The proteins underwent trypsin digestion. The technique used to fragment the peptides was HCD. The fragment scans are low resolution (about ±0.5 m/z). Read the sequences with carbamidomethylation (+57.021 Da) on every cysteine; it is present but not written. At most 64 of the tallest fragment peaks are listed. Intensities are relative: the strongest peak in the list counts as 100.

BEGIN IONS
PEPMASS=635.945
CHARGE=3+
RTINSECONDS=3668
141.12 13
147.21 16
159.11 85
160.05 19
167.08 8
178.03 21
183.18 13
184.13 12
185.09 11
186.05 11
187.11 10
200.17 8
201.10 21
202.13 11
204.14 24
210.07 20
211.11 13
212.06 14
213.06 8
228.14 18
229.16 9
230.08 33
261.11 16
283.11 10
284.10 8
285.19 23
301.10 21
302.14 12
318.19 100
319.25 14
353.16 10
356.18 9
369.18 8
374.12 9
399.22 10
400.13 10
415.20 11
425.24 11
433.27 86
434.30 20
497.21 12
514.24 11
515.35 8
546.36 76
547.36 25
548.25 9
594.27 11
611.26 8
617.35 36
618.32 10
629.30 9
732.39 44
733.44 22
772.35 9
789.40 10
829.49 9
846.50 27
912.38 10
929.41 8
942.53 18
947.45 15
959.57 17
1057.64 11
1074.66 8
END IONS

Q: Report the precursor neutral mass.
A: The neutral mass is 1904.813 Da, from (m/z − 1.00728) × 3.

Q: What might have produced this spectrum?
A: GTSGNDNWDLNDALDGGGK
Chance of being right: 0.99

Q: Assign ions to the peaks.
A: b2-H2O = 141.12; y1 = 147.21; y2 = 204.14; b3-H2O = 228.14; y3 = 261.11; b4-H2O = 285.19; y4 = 318.19; b5-H2O = 399.22; y5 = 433.27; y5+i = 434.30; b6-H2O = 514.24; y6 = 546.36; y6+i = 547.36; y7 = 617.35; y7+i = 618.32; b7-NH3 = 629.30; y8 = 732.39; y8+i = 733.44; y9 = 846.50; b9-H2O = 929.41; y10-NH3 = 942.53; b9 = 947.45; y10 = 959.57; y11 = 1074.66

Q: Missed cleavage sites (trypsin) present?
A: Zero.